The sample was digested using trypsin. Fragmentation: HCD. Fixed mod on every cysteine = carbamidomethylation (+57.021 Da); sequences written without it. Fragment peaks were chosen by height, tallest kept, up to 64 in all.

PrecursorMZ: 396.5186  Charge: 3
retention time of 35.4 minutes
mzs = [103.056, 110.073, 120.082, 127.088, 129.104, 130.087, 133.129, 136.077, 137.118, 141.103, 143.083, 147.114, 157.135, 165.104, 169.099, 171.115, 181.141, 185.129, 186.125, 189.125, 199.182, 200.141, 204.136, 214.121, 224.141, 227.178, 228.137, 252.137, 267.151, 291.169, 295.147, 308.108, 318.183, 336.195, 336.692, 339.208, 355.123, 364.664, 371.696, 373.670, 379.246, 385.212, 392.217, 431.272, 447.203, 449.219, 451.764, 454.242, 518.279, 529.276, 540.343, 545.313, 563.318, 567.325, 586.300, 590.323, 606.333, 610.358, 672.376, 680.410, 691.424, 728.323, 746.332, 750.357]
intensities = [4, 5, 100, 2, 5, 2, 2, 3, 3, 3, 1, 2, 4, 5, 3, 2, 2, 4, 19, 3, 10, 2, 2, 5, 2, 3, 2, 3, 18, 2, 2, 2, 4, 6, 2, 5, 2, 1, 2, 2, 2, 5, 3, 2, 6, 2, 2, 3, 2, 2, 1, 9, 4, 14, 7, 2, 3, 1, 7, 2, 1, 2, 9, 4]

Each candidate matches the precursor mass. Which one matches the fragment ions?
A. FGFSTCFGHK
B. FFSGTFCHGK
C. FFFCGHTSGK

C

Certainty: 99%
Fragment ions:
* 147.114 = y1+
* 204.136 = y2+
* 291.169 = y3+
* 392.217 = y4+
* 529.276 = y5+
* 586.300 = y6+
* 746.332 = y7+
* 373.670 = y7++
* 447.203 = y8++
* 295.147 = b2+
* 129.104 = y1-H2O+
* 130.087 = y1-NH3+
* 186.125 = y2-H2O+
* 728.323 = y7-H2O+
* 364.664 = y7-H2O++
* 267.151 = a2+
* 308.108 = int FC
* 355.123 = int CGH
* 110.073 = H immonium
* 120.082 = F immonium